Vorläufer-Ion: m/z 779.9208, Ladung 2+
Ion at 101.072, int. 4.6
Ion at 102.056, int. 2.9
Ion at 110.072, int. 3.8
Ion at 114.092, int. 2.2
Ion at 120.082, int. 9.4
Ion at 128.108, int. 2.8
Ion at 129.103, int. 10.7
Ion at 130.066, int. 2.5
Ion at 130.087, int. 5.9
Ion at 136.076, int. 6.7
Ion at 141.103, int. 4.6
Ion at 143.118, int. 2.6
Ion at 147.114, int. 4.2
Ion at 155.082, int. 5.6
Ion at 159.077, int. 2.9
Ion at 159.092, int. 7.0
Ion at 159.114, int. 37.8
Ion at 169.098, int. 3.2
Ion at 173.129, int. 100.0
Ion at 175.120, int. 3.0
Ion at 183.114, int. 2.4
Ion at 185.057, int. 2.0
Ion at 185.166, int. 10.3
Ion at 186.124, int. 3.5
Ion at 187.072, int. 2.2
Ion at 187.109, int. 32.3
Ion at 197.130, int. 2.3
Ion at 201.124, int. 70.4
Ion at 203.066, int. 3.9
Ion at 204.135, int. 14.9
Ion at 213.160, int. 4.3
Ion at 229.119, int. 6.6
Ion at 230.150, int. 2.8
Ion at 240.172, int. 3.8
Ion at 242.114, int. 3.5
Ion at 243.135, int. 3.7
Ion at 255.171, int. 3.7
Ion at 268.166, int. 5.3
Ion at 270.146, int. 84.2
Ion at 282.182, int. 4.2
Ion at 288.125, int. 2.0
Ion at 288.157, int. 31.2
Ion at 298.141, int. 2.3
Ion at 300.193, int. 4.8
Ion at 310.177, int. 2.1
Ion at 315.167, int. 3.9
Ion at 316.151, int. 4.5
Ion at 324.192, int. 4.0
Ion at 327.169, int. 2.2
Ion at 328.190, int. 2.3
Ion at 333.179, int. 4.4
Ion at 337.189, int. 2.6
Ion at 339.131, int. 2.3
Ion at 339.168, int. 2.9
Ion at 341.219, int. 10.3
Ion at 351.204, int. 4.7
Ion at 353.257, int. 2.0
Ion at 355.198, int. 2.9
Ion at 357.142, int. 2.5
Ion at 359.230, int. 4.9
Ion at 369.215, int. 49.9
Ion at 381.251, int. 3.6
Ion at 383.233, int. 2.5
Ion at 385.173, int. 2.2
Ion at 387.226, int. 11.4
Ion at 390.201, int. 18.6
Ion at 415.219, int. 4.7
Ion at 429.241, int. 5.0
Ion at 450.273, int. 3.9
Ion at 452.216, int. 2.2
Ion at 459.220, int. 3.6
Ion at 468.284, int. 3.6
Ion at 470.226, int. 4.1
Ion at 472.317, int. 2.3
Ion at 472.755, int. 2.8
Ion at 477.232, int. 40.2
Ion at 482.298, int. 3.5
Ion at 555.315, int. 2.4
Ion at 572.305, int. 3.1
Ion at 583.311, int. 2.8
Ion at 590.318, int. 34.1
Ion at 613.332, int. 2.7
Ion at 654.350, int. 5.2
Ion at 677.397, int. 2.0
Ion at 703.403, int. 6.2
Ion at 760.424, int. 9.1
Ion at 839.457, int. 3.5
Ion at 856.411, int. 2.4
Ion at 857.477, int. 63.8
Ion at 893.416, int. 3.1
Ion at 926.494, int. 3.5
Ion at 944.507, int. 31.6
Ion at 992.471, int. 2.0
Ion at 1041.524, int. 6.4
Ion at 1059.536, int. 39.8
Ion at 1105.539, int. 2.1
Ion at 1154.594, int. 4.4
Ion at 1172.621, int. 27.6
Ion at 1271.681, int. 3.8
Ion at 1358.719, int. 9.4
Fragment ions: 173.129 -> a2, 270.146 -> b3-H2O, 201.124 -> b2, 857.477 -> y8, 369.215 -> b4-H2O, 477.232 -> y4, 1059.536 -> y10, 590.318 -> y5, 187.109 -> y1-NH3, 944.507 -> y9, 288.157 -> b3, 1172.621 -> y11, 390.201 -> y3, 204.135 -> y1, 387.226 -> b4, 185.166 -> internal VI-CO, 1358.719 -> y13, 760.424 -> y7, 229.119 -> internal ID, 1041.524 -> y10-H2O, 703.403 -> y6, 155.082 -> internal PG, 268.166 -> internal PGI, 429.241 -> y8^2, 359.230 -> a4, 300.193 -> internal ISV, 415.219 -> internal SVID, 316.151 -> y2-NH3, 333.179 -> y2, 213.160 -> internal VI, 282.182 -> internal ISV-H2O, 203.066 -> internal DS, 315.167 -> y2-H2O, 1271.681 -> y12, 459.220 -> y4-H2O, 468.284 -> internal PGILS, 381.251 -> internal PGIL, 482.298 -> b5-H2O, 242.114 -> internal SPG, 186.124 -> y1-H2O, 926.494 -> y9-H2O, 572.305 -> y5-H2O, 102.056 -> imm E, 159.077 -> internal GE-CO, 355.198 -> internal SPGI, 472.755 -> y9^2, 357.142 -> internal DSPG, 183.114 -> b2-H2O, 328.190 -> internal VID, 187.072 -> internal GE, 185.057 -> internal DS-H2O
Peptide candidates:
1. SISVIDSPGILSGEK[Carbamidomethyl] [low, 40%]
2. SISVIDSPGILSGE[Carbamidomethyl]K [very low, 35%]
Positional isomers that this scan does not fully resolve.
Neutral mass: 1557.827 Da

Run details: Derived from Homo sapiens. Anti-FLAG M2 immunoprecipitation from transfected HEK293T lysates, SDS-PAGE, whole-lane excision, in-gel trypsin digestion; Easy-nLC 1000 nanoLC coupled to Q Exactive, searched with Proteome Discoverer 1.4. Sample details: strain: HEK293T; material: cell lysate; genotype: Flag empty vector; treatment: bait: none (Flag empty vector control); extract: anti-FLAG M2 immunoprecipitation, whole gel lane. The proteins underwent trypsin digestion. Spectra were acquired by HCD fragmentation; the instrument was Q Exactive HF.